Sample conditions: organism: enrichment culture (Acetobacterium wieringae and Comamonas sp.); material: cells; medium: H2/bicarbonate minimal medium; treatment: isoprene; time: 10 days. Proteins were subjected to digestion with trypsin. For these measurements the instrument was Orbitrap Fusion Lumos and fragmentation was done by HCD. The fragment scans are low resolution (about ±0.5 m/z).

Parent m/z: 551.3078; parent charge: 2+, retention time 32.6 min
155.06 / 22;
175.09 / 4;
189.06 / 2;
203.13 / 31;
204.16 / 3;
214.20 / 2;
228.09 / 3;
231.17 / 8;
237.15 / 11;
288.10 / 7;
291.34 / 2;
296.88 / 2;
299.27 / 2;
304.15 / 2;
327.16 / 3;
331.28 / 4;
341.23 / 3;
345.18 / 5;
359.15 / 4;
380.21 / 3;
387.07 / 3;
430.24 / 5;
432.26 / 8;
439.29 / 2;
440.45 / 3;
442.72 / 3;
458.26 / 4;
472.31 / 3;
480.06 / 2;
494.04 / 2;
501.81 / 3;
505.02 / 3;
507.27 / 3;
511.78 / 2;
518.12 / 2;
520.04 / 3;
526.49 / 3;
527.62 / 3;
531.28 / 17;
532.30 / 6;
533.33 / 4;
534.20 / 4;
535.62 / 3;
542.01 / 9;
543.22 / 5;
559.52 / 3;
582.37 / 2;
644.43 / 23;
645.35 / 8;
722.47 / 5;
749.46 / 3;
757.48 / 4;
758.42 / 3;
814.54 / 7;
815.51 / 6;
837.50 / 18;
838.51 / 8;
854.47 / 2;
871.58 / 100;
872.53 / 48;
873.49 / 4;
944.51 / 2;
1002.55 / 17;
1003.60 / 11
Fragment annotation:
* 175.09 = y1 +R
* 304.15 = y2 +E
* 432.26 = y3 +Q
* 531.28 = y4 +V
* 644.43 = y5 +L
* 757.48 = y6 +L
* 814.54 = y7 +G
* 871.58 = y8 +G
* 1002.55 = y9 +M
* 501.81 = y9²⁺
* 231.17 = b2 +VM
* 288.10 = b3 +G
* 345.18 = b4 +G
* 458.26 = b5 +L
* 854.47 = y8-NH3
* 327.16 = b4-H2O
* 203.13 = a2
* 430.24 = a5
* 542.01 = precursor-H2O²⁺
* 532.30 = y4 13C
* 645.35 = y5 13C
* 872.53 = y8 13C
* 1003.60 = y9 13C
Leading candidate: VMGGLLVQER
Reliability: 0.99
Next best: -
Mods: none
Elemental formula: C47H84N14O14S
Precursor error: -0.2 ppm
Intensity explained: 66%
Backbone bonds with an ion: 9 of 9
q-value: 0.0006
Precursor neutral mass: 1100.601 Da